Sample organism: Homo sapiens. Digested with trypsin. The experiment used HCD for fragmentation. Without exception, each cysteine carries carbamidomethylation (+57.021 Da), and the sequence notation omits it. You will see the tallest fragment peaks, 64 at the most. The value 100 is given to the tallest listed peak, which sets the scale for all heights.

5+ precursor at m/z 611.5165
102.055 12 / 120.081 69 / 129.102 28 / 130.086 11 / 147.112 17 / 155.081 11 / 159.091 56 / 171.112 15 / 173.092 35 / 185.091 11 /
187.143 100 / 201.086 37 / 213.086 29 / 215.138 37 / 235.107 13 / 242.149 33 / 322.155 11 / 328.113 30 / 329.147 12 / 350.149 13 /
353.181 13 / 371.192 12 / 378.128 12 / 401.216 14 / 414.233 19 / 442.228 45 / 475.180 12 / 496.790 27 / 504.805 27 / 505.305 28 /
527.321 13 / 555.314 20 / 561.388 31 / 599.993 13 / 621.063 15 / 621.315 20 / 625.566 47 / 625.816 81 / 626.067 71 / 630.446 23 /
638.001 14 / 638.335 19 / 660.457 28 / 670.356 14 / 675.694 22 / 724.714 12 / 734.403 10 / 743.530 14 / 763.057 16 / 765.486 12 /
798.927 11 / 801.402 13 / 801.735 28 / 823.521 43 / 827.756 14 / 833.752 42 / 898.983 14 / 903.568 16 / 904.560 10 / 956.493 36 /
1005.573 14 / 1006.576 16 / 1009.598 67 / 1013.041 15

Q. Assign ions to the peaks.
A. y1 +K 147.112; y6 765.486; y8(2+) +DK 504.805; y11(2+) +TDD 670.356; y12(2+) +K 734.403; y13(2+) +E 798.927; y15(2+) +SL 898.983; y16(2+) +D 956.493; y16(3+) 638.001; y17(2+) +I 1013.041; y17(3+) 675.694; y18(3+) +F 724.714; y19(3+) +D 763.057; y20(3+) +D 801.402; y21(3+) +P 833.752; b2 +AE 201.086; b4 +LG 371.192; b5 +A 442.228; b6 +L 555.314; y1-18 129.102; y1-17 130.086; b4-18 353.181; a2 173.092; a5 414.233; a6 527.321; int. LGA 242.149; int. PDD 328.113; int. DDF 378.128; int. PDDF 475.180; imm. E 102.055; imm. F 120.081; y8(2+) iso1 505.305; y16(3+) iso1 638.335; y20(3+) iso1 801.735

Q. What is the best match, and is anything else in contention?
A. {"AELGALPDDFIDSLEKTDDDKYKITLK": "very strong, 99%"}

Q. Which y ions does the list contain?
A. y1, y6, y8, y11, y12, y13, y15, y16, y17, y18, y19, y20 and y21.

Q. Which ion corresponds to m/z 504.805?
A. At m/z 504.805 the ion is y8(2+), which denotes the last 8 residues (DKYKITLK), charge 2+.

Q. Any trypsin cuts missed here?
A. The number of missed sites is 3: after K16, K21 and K23.